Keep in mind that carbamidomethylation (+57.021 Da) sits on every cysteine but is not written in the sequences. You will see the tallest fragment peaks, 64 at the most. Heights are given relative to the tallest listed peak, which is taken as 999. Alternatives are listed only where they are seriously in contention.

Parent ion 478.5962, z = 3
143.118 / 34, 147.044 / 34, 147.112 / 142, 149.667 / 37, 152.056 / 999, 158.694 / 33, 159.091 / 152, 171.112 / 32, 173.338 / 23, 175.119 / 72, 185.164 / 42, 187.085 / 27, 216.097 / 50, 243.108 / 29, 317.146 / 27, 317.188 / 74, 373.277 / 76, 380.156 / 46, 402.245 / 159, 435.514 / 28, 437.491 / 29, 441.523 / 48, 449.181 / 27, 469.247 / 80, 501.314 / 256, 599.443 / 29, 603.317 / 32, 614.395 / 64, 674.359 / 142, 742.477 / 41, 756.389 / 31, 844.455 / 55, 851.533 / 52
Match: YEQQTGLLVVQR [probable]
Mods: none; Monoisotopic mass: 1432.7674 Da; Intensity explained: 18%; Bond coverage: 4 of 11; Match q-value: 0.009; From protein: Myosin-3 (myo-3, P12844); Location: 818-829; Protein's organism: Caenorhabditis elegans; Observed mass: 1432.767 Da; Residues whose order the peaks leave open: Y1-L7, V10-Q11
Explained peaks: 175.119 [y1] | 402.245 [y3] | 501.314 [y4] | 614.395 [y5]

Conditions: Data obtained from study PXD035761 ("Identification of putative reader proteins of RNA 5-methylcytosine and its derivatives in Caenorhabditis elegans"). The biological material was derived from Caenorhabditis elegans. Recorded for this sample: material: whole worm lysate, RNA bait pulldown; time: gravid adult; medium: NGM plates with E. coli HB101. The proteins were cleaved with trypsin. The measurements were made on Q Exactive. Fragments with a clear isotope pattern were recalculated as singly charged ions.